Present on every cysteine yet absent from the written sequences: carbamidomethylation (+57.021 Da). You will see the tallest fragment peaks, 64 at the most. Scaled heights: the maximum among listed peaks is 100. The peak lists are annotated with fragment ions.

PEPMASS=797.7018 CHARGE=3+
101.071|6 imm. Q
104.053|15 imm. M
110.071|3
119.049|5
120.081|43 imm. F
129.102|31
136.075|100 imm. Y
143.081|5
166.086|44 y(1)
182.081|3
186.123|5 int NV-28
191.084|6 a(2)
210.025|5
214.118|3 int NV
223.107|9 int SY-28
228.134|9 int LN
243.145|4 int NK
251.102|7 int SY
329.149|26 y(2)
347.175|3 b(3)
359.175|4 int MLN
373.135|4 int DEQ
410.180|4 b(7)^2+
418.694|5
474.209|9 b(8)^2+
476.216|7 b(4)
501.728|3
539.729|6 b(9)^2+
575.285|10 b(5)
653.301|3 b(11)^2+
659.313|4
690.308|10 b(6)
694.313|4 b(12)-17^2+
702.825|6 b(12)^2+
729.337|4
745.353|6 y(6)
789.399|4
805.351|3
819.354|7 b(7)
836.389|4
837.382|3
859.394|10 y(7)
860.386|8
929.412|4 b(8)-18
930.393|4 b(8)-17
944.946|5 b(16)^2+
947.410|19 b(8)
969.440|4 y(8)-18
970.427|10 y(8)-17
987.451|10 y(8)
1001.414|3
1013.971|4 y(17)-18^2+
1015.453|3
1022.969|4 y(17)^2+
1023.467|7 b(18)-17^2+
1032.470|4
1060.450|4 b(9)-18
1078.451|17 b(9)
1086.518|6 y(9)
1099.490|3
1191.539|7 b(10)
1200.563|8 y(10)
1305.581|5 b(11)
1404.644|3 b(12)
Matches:
* SMKEVDEQMLNVQNKNSSYF (prob. 99%)
Modifications: none
Molecular formula: C101H159N27O36S2
Monoisotopic mass: 2390.0882 Da
Precursor error: -2.0 ppm
Matched intensity: 82%
Cleavages seen: 15 of 19

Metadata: The sample comes from Homo sapiens. Sample conditions: material: prefrontal cortex, sarkosyl-insoluble filament extract; clinical group: FTLD-TDP type C; extract: sarkosyl-insoluble, chymotrypsin digest; fraction: 4. Digestion enzyme: chymotrypsin. Acquisition details: instrument Q Exactive Plus, fragmentation HCD.